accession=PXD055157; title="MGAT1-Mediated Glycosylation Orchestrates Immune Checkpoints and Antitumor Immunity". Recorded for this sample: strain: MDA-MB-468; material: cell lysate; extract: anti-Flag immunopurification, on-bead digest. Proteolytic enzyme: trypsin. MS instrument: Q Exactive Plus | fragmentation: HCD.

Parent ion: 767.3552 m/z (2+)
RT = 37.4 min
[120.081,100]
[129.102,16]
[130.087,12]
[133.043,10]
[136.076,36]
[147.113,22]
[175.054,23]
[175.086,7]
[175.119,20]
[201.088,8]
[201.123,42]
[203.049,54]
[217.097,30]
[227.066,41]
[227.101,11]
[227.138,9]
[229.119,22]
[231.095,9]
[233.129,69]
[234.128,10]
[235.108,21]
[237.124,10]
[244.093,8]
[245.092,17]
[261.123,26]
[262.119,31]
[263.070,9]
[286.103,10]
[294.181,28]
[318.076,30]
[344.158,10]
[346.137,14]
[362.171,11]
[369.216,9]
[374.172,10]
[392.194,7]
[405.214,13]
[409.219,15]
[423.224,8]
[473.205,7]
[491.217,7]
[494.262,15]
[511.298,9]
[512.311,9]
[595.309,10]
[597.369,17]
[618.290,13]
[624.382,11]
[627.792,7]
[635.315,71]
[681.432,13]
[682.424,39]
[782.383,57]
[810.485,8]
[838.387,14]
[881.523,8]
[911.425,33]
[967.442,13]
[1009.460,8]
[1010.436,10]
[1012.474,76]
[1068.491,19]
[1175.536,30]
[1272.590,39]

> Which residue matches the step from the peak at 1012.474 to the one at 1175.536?
Gap 163.062: tyrosine (Y), residue mass 163.063.

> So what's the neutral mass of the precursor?
Applying (m/z − 1.00728) × 2 yields 1532.696 Da.

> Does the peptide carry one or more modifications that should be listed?
None.

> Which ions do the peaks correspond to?
120.081 (imm F), 136.076 (imm Y), 175.119 (y1), 217.097 (internal FS-18), 227.101 (internal PE), 231.095 (internal TE), 233.129 (internal PY-28), 235.108 (internal FS), 245.092 (b2-17), 261.123 (internal PY), 262.119 (b2), 344.158 (internal PYT-18), 362.171 (internal PYT), 374.172 (internal EFP), 392.194 (y3-17), 409.219 (y3), 491.217 (internal PYTE), 618.290 (y5-17), 627.792 (y10-18^2), 635.315 (y5), 782.383 (y6), 911.425 (y7), 1012.474 (y8), 1175.536 (y9), 1272.590 (y10)

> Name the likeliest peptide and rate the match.
FNPYTEFPEFSR (0.99)